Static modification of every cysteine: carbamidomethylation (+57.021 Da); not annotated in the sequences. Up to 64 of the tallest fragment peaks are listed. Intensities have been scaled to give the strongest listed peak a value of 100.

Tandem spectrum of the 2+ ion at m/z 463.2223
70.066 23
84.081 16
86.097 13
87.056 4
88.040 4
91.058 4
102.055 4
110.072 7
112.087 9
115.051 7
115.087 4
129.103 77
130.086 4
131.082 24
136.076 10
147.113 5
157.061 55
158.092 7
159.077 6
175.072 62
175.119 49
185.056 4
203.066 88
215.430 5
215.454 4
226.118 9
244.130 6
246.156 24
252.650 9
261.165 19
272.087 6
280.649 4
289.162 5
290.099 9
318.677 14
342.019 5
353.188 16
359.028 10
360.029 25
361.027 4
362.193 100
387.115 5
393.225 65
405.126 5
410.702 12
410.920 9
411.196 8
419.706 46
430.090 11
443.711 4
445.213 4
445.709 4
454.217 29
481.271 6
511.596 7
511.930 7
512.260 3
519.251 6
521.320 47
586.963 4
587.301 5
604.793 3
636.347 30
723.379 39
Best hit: SDSDKFAR, 99%
Modifications: none; Theoretical neutral mass: 924.4301 Da; Precursor mass error: -0.1 ppm; Bond coverage: 7 of 7; Protein: glutamate-1-semialdehyde 2,1-aminomutase (GSA, D7G5Q0); Protein positions: 430-437; Taxon: Ectocarpus siliculosus; Precursor neutral mass: 924.430 Da; Residues the ladder does not order: none
Peak assignments: [(175.12, "y1 +R"), (246.16, "y2 +A"), (393.23, "y3 +F"), (521.32, "y4 +K"), (261.17, "y4++"), (636.35, "y5 +D"), (318.68, "y5++"), (723.38, "y6 +S"), (362.19, "y6++"), (419.71, "y7++ +D"), (203.07, "b2 +SD"), (290.10, "b3 +S"), (405.13, "b4 +D"), (158.09, "y1-NH3"), (252.65, "y4-NH3++"), (353.19, "y6-H2O++"), (410.70, "y7-H2O++"), (411.20, "y7-NH3++"), (185.06, "b2-H2O"), (272.09, "b3-H2O"), (387.12, "b4-H2O"), (175.07, "a2"), (454.22, "prec-H2O++"), (244.13, "internal DK"), (84.08, "Imm-K-NH3"), (88.04, "Imm-D"), (112.09, "Imm-R-NH3")]

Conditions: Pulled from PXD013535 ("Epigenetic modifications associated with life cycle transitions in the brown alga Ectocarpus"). The specimen is from Ectocarpus siliculosus. The peptides result from digestion with trypsin. Acquired on Q Exactive HF-X with HCD.